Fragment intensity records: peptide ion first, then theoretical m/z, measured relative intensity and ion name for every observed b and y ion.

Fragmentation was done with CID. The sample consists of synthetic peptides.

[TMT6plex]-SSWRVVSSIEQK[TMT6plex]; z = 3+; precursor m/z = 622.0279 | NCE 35
BEGIN PEAKS
#1 (252.6708, 1) "y2++"
#2 (317.2022, 8) "b1"
#3 (373.7110, 27) "b4++"
#4 (376.2757, 57) "y1"
#5 (404.2343, 8) "b2"
#6 (417.2502, 2) "y5++"
#7 (423.2452, 10) "b5++"
#8 (460.7661, 9) "y6++"
#9 (472.7794, 20) "b6++"
#10 (504.3343, 72) "y2"
#11 (510.3004, 3) "y7++"
#12 (516.2954, 13) "b7++"
#13 (559.8114, 42) "b8++"
#14 (590.3136, 18) "b3"
#15 (633.3769, 55) "y3"
#16 (637.8851, 2) "y9++"
#17 (680.8748, 100) "b10++"
#18 (730.9248, 22) "y10++"
#19 (744.9041, 39) "b11++"
#20 (746.4610, 32) "y4"
#21 (774.4408, 26) "y11++"
#22 (833.4930, 20) "y5"
#23 (845.4831, 57) "b5"
#24 (920.5250, 31) "y6"
#25 (944.5515, 5) "b6"
#26 (1019.5934, 9) "y7"
#27 (1031.5835, 3) "b7"
#28 (1118.6619, 11) "y8"
#29 (1231.6996, 4) "b9"
#30 (1360.7422, 5) "b10"
#31 (1488.8008, 3) "b11"
END PEAKS

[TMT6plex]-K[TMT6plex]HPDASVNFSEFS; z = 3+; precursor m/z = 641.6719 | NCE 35
BEGIN PEAKS
#1 (253.1183, 4) "y2"
#2 (362.7471, 1) "b2++"
#3 (469.1929, 2) "y4"
#4 (547.8216, 3) "b6++"
#5 (597.3558, 6) "b7++"
#6 (616.2613, 1) "y5"
#7 (654.3773, 8) "b8++"
#8 (727.9114, 16) "b9++"
#9 (771.4275, 7) "b10++"
#10 (835.9487, 100) "b11++"
END PEAKS

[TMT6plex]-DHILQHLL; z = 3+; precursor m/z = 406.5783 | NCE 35
BEGIN PEAKS
#1 (132.1019, 2) "y1"
#2 (241.6317, 7) "b2++"
#3 (245.1860, 12) "y2"
#4 (298.1737, 17) "b3++"
#5 (312.1974, 3) "y5++"
#6 (345.1971, 6) "b1"
#7 (354.7157, 9) "b4++"
#8 (368.7394, 53) "y6++"
#9 (382.2449, 4) "y3"
#10 (418.7450, 9) "b5++"
#11 (437.2689, 2) "y7++"
#12 (482.2561, 57) "b2"
#13 (487.2745, 100) "b6++"
#14 (510.3035, 13) "y4"
#15 (543.8165, 33) "b7++"
#16 (595.3401, 6) "b3"
#17 (623.3875, 30) "y5"
#18 (708.4242, 4) "b4"
#19 (736.4716, 3) "y6"
#20 (836.4828, 10) "b5"
END PEAKS

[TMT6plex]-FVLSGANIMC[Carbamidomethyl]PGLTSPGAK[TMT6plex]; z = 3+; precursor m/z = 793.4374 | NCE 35
BEGIN PEAKS
#1 (301.1972, 4) "y4++"
#2 (344.7132, 1) "y5++"
#3 (376.2757, 9) "y1"
#4 (377.2386, 3) "b1"
#5 (447.3128, 4) "y2"
#6 (476.3070, 3) "b2"
#7 (504.3343, 5) "y3"
#8 (528.8162, 19) "y9++"
#9 (589.3911, 7) "b3"
#10 (601.3871, 100) "y4"
#11 (608.8315, 20) "y10++"
#12 (674.3517, 21) "y11++"
#13 (676.4232, 4) "b4"
#14 (688.4191, 38) "y5"
#15 (730.8938, 2) "y12++"
#16 (733.4446, 2) "b5"
#17 (804.4817, 6) "b6"
#18 (823.4338, 5) "y14++"
#19 (895.4606, 2) "y16++"
#20 (902.5508, 5) "y7"
#21 (918.5247, 9) "b7"
#22 (959.5723, 2) "y8"
#23 (1031.6086, 16) "b8"
#24 (1056.6251, 19) "y9"
#25 (1162.6492, 20) "b9"
#26 (1216.6558, 4) "y10"
#27 (1322.6798, 38) "b10"
#28 (1347.6962, 2) "y11"
END PEAKS

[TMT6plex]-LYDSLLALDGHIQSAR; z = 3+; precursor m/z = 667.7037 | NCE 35
BEGIN PEAKS
#1 (231.1270, 4) "y4++"
#2 (333.1881, 11) "y3"
#3 (343.2543, 20) "b1"
#4 (356.1985, 11) "y6++"
#5 (384.7092, 29) "y7++"
#6 (442.2227, 51) "y8++"
#7 (461.2467, 33) "y4"
#8 (498.7647, 29) "y9++"
#9 (506.3176, 20) "b2"
#10 (534.2833, 22) "y10++"
#11 (574.3307, 56) "y5"
#12 (590.8253, 18) "y11++"
#13 (621.3445, 36) "b3"
#14 (647.3673, 87) "y12++"
#15 (690.8834, 36) "y13++"
#16 (708.3766, 36) "b4"
#17 (711.3896, 53) "y6"
#18 (714.3903, 47) "b11++"
#19 (748.3968, 16) "y14++"
#20 (768.4111, 56) "y7"
#21 (770.9323, 27) "b12++"
#22 (821.4606, 100) "b5"
#23 (829.9285, 22) "y15++"
#24 (834.9615, 20) "b13++"
#25 (878.4776, 18) "b14++"
#26 (883.4380, 56) "y8"
#27 (913.9962, 20) "b15++"
#28 (934.5447, 33) "b6"
#29 (996.5221, 27) "y9"
#30 (1005.5818, 33) "b7"
#31 (1067.5592, 20) "y10"
#32 (1118.6659, 7) "b8"
#33 (1180.6433, 9) "y11"
#34 (1233.6929, 18) "b9"
#35 (1290.7142, 11) "b10"
END PEAKS

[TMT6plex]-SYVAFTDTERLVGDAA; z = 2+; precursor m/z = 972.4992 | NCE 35
BEGIN PEAKS
#1 (317.2022, 2) "b1"
#2 (480.2656, 5) "b2"
#3 (574.2831, 1) "y11++"
#4 (579.3340, 7) "b3"
#5 (647.8173, 1) "y12++"
#6 (650.3711, 8) "b4"
#7 (683.3359, 2) "y13++"
#8 (700.3564, 5) "b10++"
#9 (701.3940, 8) "y7"
#10 (732.8701, 3) "y14++"
#11 (756.8984, 8) "b11++"
#12 (797.4395, 13) "b5"
#13 (806.4326, 15) "b12++"
#14 (814.4017, 8) "y15++"
#15 (830.4366, 5) "y8"
#16 (834.9434, 6) "b13++"
#17 (892.4568, 100) "b14++"
#18 (898.4872, 8) "b6"
#19 (927.9754, 31) "b15++"
#20 (931.4843, 24) "y9"
#21 (1013.5141, 15) "b7"
#22 (1046.5112, 3) "y10"
#23 (1114.5618, 3) "b8"
#24 (1147.5590, 5) "y11"
#25 (1243.6044, 4) "b9"
#26 (1294.6273, 4) "y12"
#27 (1365.6644, 9) "y13"
#28 (1464.7329, 3) "y14"
#29 (1627.7963, 2) "y15"
END PEAKS

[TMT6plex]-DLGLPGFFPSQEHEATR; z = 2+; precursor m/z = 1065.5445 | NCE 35
BEGIN PEAKS
#1 (345.1971, 15) "b1"
#2 (347.2037, 3) "y3"
#3 (458.2812, 11) "b2"
#4 (476.2463, 3) "y4"
#5 (515.3027, 41) "b3"
#6 (527.7493, 2) "y9++"
#7 (601.2834, 8) "y10++"
#8 (613.3052, 10) "y5"
#9 (628.3867, 55) "b4"
#10 (674.8177, 4) "y11++"
#11 (703.3284, 2) "y12++"
#12 (725.4395, 4) "b5"
#13 (742.3478, 5) "y6"
#14 (751.8548, 4) "y13++"
#15 (782.4610, 9) "b6"
#16 (808.3968, 2) "y14++"
#17 (827.9250, 4) "b13++"
#18 (836.9075, 2) "y15++"
#19 (870.4064, 19) "y7"
#20 (892.4463, 5) "b14++"
#21 (893.4496, 5) "y16++"
#22 (927.9648, 5) "b15++"
#23 (929.5294, 17) "b7"
#24 (957.4385, 5) "y8"
#25 (978.4886, 4) "b16++"
#26 (1054.4912, 16) "y9"
#27 (1076.5978, 10) "b8"
#28 (1173.6505, 2) "b9"
#29 (1201.5596, 17) "y10"
#30 (1260.6826, 2) "b10"
#31 (1348.6281, 6) "y11"
#32 (1388.7412, 2) "b11"
#33 (1405.6495, 7) "y12"
#34 (1502.7023, 100) "y13"
#35 (1517.7838, 6) "b12"
#36 (1615.7864, 3) "y14"
#37 (1654.8427, 2) "b13"
#38 (1672.8077, 10) "y15"
#39 (1783.8853, 3) "b14"
#40 (1785.8918, 9) "y16"
#41 (1955.9701, 3) "b16"
END PEAKS

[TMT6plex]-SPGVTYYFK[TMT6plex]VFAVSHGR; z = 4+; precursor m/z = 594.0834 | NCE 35
BEGIN PEAKS
#1 (175.1190, 1) "y1"
#2 (228.6193, 2) "y4++"
#3 (232.1404, 3) "y2"
#4 (278.1535, 4) "y5++"
#5 (313.6721, 10) "y6++"
#6 (317.2022, 3) "b1"
#7 (369.1993, 10) "y3"
#8 (387.2063, 17) "y7++"
#9 (410.5821, 2) "y9+++"
#10 (436.7405, 7) "y8++"
#11 (456.2314, 32) "y4"
#12 (459.6049, 6) "y10+++"
#13 (471.2765, 12) "b3"
#14 (513.9593, 16) "y11+++"
#15 (555.2997, 46) "y5"
#16 (568.3137, 19) "y12+++"
#17 (570.3448, 35) "b4"
#18 (601.9963, 3) "y13+++"
#19 (615.3694, 57) "y9++"
#20 (626.3369, 79) "y6"
#21 (635.0191, 9) "y14+++"
#22 (654.0262, 17) "y15+++"
#23 (671.3926, 50) "b5"
#24 (686.3772, 6) "y16+++"
#25 (688.9036, 100) "y10++"
#26 (714.7311, 3) "b15+++"
#27 (733.7383, 7) "b16+++"
#28 (751.4264, 93) "b9++"
#29 (770.4353, 93) "y11++"
#30 (773.4053, 64) "y7"
#31 (800.9606, 85) "b10++"
#32 (834.4559, 52) "b6"
#33 (851.9670, 36) "y12++"
#34 (872.4737, 20) "y8"
#35 (874.4948, 17) "b11++"
#36 (902.4908, 9) "y13++"
#37 (910.0134, 16) "b12++"
#38 (959.5476, 5) "b13++"
#39 (997.5192, 11) "b7"
#40 (1029.0621, 1) "y16++"
END PEAKS

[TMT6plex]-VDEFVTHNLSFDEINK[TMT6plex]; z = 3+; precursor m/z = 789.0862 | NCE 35
BEGIN PEAKS
#1 (329.2386, 3) "b1"
#2 (376.2757, 14) "y1"
#3 (444.2656, 19) "b2"
#4 (490.3187, 52) "y2"
#5 (529.2794, 35) "b7++"
#6 (541.2900, 1) "y7++"
#7 (573.3082, 14) "b3"
#8 (586.3009, 100) "b8++"
#9 (597.8320, 2) "y8++"
#10 (603.4027, 43) "y3"
#11 (642.8429, 99) "b9++"
#12 (654.8535, 5) "y9++"
#13 (686.3589, 28) "b10++"
#14 (720.3766, 21) "b4"
#15 (723.3829, 23) "y10++"
#16 (732.4453, 59) "y4"
#17 (759.8931, 16) "b11++"
#18 (773.9068, 14) "y11++"
#19 (817.4066, 84) "b12++"
#20 (819.4450, 43) "b5"
#21 (823.4410, 2) "y12++"
#22 (847.4723, 70) "y5"
#23 (881.9279, 80) "b13++"
#24 (896.9752, 7) "y13++"
#25 (920.4927, 48) "b6"
#26 (938.4700, 49) "b14++"
#27 (961.4965, 12) "y14++"
#28 (994.5406, 67) "y6"
#29 (995.4914, 46) "b15++"
#30 (1019.0099, 5) "y15++"
#31 (1057.5516, 17) "b7"
#32 (1081.5728, 71) "y7"
#33 (1171.5945, 4) "b8"
#34 (1194.6567, 28) "y8"
#35 (1284.6786, 1) "b9"
#36 (1308.6997, 16) "y9"
#37 (1445.7587, 1) "y10"
END PEAKS